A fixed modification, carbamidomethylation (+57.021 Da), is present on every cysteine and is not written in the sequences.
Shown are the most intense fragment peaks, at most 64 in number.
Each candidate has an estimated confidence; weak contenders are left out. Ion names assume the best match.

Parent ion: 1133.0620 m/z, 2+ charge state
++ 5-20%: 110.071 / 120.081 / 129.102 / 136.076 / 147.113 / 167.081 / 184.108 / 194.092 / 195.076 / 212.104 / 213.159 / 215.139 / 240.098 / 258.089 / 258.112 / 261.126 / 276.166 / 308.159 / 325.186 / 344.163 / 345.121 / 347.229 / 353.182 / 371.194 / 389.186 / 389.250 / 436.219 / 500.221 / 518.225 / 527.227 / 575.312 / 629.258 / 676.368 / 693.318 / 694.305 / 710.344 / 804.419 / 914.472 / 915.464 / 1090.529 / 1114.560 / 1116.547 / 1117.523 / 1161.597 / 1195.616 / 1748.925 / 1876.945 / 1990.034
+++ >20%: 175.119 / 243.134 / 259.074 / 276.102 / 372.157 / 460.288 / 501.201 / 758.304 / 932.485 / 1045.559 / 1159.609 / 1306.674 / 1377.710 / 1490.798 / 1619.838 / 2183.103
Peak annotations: immonium F at 120.081, y1+ at 175.119, b2-CH4SO+ at 212.104, internal-LT at 215.139, internal-LE at 243.134, b2-H2O+ at 258.089, b2-NH3+ at 259.074, internal-M[Oxidation]L at 261.126, b2+ at 276.102, y2+ at 276.166, b3-CH4SO+ at 325.186, internal-LEQ-H2O at 353.182, internal-LEQ at 371.194, b3-NH3+ at 372.157, b3+ at 389.186, y3+ at 389.250, y4+ at 460.288, b4-H2O+ at 500.221, b4-NH3+ at 501.201, b4+ at 518.225, y5+ at 575.312, b5-NH3+ at 629.258, y6+ at 676.368, b6-NH3+ at 758.304, y7+ at 804.419, y8-H2O+ at 914.472, y8-NH3+ at 915.464, y8+ at 932.485, y9+ at 1045.559, y10+ at 1159.609, y11+ at 1306.674, y12+ at 1377.710, y13+ at 1490.798, y14+ at 1619.838, y16+ at 1876.945, y17+ at 1990.034
Putative peptide: QM[Oxidation]LEQEIAFNIQQTDALTR [very high]
Modifications: oxidation on M2; Elemental formula: C96H157N27O34S; Calculated monoisotopic mass: 2264.1107 Da; Error: -0.6 ppm; Matched intensity: 74%; Bond coverage: 17 of 18; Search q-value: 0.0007

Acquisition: Species in the dataset: Spodoptera frugiperda and Trichoplusia ni. Sample details: strain: Sf21; material: cells; extract: tryptic peptides, high pH reversed-phase prefractionated; method: MaxQuant Andromeda peak list, HCD FTMS. Protease: trypsin. Multiply charged fragments may be listed at their singly charged m/z, since the data were charge-deconvoluted.